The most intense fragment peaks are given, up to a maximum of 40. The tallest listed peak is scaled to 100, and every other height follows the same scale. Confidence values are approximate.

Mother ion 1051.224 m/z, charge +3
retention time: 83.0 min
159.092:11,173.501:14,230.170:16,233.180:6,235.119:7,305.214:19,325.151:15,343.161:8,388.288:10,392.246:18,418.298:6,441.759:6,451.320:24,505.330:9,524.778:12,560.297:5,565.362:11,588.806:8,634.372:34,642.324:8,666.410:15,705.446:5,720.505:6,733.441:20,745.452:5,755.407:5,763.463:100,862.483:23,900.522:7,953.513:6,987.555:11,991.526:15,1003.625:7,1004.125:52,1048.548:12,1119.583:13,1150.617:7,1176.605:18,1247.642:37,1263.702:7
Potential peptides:
#1 (tmtpro)-SLEVEEGAGAPSGTWLLYSHPTNK(tmtpro) (99%)
Elemental formula: C129[13C]14H221N31[15N]4O44; Theoretical neutral mass: 3150.6483 Da; Intensity explained: 73%; Cleavages seen: 18 of 23; Taxon: Rattus norvegicus; Measured neutral mass: 3150.650 Da
Fragment ions: 451.320: y1 +K(tmtpro); 565.362: y2 +N; 666.410: y3 +T; 763.463: y4 +P; 900.522: y5 +H; 987.555: y6 +S; 1150.617: y7 +Y; 1263.702: y8 +L; 392.246: b1 +(tmtpro)-S; 505.330: b2 +L; 634.372: b3 +E; 733.441: b4 +V; 862.483: b5 +E; 991.526: b6 +E; 1048.548: b7 +G; 1119.583: b8 +A; 1176.605: b9 +G; 1247.642: b10 +A; 745.452: y4-H2O; 441.759: y5-H2O++; 705.446: a4; 235.119: int HP; 343.161: int PSGT; 642.324: int PSGTWL; 159.092: W immonium; 305.214: intact tag

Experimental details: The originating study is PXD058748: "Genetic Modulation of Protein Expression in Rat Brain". The material is from Rattus norvegicus. Sample conditions: material: whole brain. Cleaved with trypsin. Instrument: Orbitrap Fusion (fragmentation by HCD).